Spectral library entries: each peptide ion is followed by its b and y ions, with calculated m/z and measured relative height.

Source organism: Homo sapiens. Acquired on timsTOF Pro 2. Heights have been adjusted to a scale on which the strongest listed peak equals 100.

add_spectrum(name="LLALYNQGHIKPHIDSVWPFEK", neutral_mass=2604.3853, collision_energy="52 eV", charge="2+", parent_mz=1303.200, Mz=[520.277,1007.483,1120.567,1251.721,1482.774], intensity=[54,96,100,88,42], ion=["y4","y8","y9","b11","y12"])

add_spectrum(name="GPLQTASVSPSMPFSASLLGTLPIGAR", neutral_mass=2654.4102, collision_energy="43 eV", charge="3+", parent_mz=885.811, Mz=[268.166,396.224,449.279,497.272,513.314,568.309,626.398,655.341,727.446,750.433,754.409,784.468,815.953,841.441,859.469,897.552,938.494,1010.636,1025.526,1097.668,1156.567,1168.705,1255.737,1400.688,1402.805,1499.858], intensity=[20,16,17,19,100,19,19,30,22,26,14,85,5,28,14,50,5,13,12,10,18,17,21,5,12,5], ion=["b3","b4","y9²⁺","b5","y5","b6","y6","b7","y7","y15²⁺","b8","y8","y16²⁺","b9","y17²⁺","y9","b10","y10","b11","y11","b12","y12","y13","b14","y14","y15"])

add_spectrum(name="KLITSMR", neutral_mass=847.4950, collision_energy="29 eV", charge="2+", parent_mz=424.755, Mz=[306.159,393.191,494.239,607.323,720.407], intensity=[21,10,63,100,47], ion=["y2","y3","y4","y5","y6"])

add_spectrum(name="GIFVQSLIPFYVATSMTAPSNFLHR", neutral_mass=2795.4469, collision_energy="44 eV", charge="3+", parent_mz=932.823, Mz=[312.178,318.181,387.206,417.250,425.262,435.733,471.251,545.308,572.330,587.295,630.811,632.340,686.373,745.424,766.388,773.405,847.920,870.458,921.454,941.495,969.980,1026.522,1042.543,1083.064,1102.630,1126.580,1173.583,1190.609,1240.144,1260.615,1361.663,1432.700,1531.769,1694.832], intensity=[60,92,25,100,32,38,72,20,42,32,32,25,9,42,23,67,31,88,42,38,44,11,55,10,23,54,63,21,22,37,59,10,22,26], ion=["y2","b3","y6²⁺","b4","y3","y7²⁺","y8²⁺","b5","y4","y10²⁺","y11²⁺","b6","y5","b7","y14²⁺","y6","y15²⁺","y7","y16²⁺","y8","y17²⁺","y18²⁺","y9","y19²⁺","b10","y20²⁺","y10","y21²⁺","y22²⁺","y11","y12","y13","y14","y15"])

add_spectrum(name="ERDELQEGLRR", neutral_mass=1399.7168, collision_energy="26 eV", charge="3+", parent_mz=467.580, Mz=[251.166,315.688,401.178,436.259,500.780,530.221,558.294,613.810,643.305,758.427,771.363,900.406], intensity=[29,18,31,100,34,64,81,18,70,38,37,37], ion=["y4²⁺","y5²⁺","b3","y7²⁺","y8²⁺","b4","y9²⁺","b10²⁺","b5","y6","b6","b7"])

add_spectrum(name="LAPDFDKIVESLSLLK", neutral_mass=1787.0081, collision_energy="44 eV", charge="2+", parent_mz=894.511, Mz=[260.197,397.208,460.313,544.277,660.429,787.398,789.472,888.540,900.483,999.551,1001.624,1128.594,1129.719,1244.746,1328.710,1391.814,1415.742,1506.841,1603.894], intensity=[19,50,100,11,42,21,59,35,35,19,35,40,30,8,50,8,29,8,56], ion=["y2","b4","y4","b5","y6","b7","y7","y8","b8","b9","y9","b10","y10","y11","b12","y12","b13","y13","y14"])

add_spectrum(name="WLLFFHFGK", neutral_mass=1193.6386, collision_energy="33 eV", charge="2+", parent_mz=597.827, Mz=[300.171,351.203,413.255,488.262,635.330,782.398,895.482,1008.567], intensity=[22,33,17,51,78,36,100,18], ion=["b2","y3","b3","y4","y5","y6","y7","y8"])

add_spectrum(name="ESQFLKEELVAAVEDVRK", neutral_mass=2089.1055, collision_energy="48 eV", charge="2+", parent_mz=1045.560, Mz=[345.140,402.282,492.209,517.309,605.293,646.352,733.388,745.420,816.457,887.495,986.563,991.473,1099.647,1104.557,1203.626,1228.690,1274.663,1345.700,1357.732,1485.827,1688.838], intensity=[25,41,34,12,18,58,48,12,13,13,40,51,100,34,12,60,45,28,25,13,13], ion=["b3","y3","b4","y4","b5","y5","b6","y6","y7","y8","y9","b8","y10","b9","b10","y11","b11","b12","y12","y13","b15"])

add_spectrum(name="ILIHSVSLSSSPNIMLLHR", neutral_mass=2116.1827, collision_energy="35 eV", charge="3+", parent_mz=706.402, Mz=[312.178,425.262,432.271,475.787,477.318,497.287,538.346,540.803,564.350,584.319,663.419,669.386,724.909,750.451,782.471,863.535,896.513,950.567,972.043,993.566,1037.599,1080.598,1124.631,1167.630,1254.662,1335.727,1454.778], intensity=[9,41,48,23,70,36,73,43,44,31,22,100,39,35,54,48,35,9,26,71,20,30,22,62,11,47,14], ion=["y2","y3","b8²⁺","b9²⁺","b4","y8²⁺","y4","y9²⁺","b5","y10²⁺","b6","y5","b14²⁺","b7","y6","b8","y7","b9","b18²⁺","y8","b10","y9","b11","y10","y11","b13","y13"])

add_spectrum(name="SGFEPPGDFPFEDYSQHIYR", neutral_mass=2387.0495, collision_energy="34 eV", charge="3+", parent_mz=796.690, Mz=[292.129,402.212,421.172,483.743,518.225,716.384,801.373,935.923,984.450,1210.549,1454.670,1601.738], intensity=[100,36,62,92,55,29,55,62,59,63,37,14], ion=["b3","y6²⁺","b4","y7²⁺","b5","y5","y12²⁺","y15²⁺","y16²⁺","y9","y11","y12"])

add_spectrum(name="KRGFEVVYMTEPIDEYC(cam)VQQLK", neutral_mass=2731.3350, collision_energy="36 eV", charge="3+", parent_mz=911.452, Mz=[260.197,359.206,388.255,408.740,489.293,490.272,516.314,555.792,591.777,606.316,615.382,618.336,670.837,696.845,717.404,719.363,761.366,775.413,775.905,811.890,816.473,833.419,897.940,938.476,958.942,979.472,979.536,1059.487,1067.519,1109.021,1110.576,1173.051,1182.546,1211.624,1237.080,1293.622,1295.630,1340.667,1392.683,1521.725,1550.804,1622.773,1665.831], intensity=[19,22,19,35,20,40,53,34,25,28,5,17,100,89,29,47,33,17,18,18,29,11,26,19,20,16,12,19,10,18,6,11,34,23,25,12,5,18,33,11,5,10,5], ion=["y2","b6²⁺","y3","b7²⁺","b4","b8²⁺","y4","b9²⁺","y9²⁺","b10²⁺","y5","b5","b11²⁺","y11²⁺","b6","b12²⁺","y12²⁺","y6","b13²⁺","y13²⁺","b7","b14²⁺","b15²⁺","y7","y15²⁺","b16²⁺","b8","b17²⁺","y8","b18²⁺","b9","b19²⁺","y9","b10","b20²⁺","b21²⁺","y10","b11","y11","y12","b13","y13","b14"])

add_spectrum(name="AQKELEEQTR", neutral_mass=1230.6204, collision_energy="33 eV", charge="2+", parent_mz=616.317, Mz=[276.167,328.198,404.225,457.241,533.268,570.325,662.310,699.367,775.394,904.437,1032.532,1057.516], intensity=[30,46,34,39,100,21,92,6,73,76,94,6], ion=["y2","b3","y3","b4","y4","b5","y5","b6","y6","y7","y8","b9"])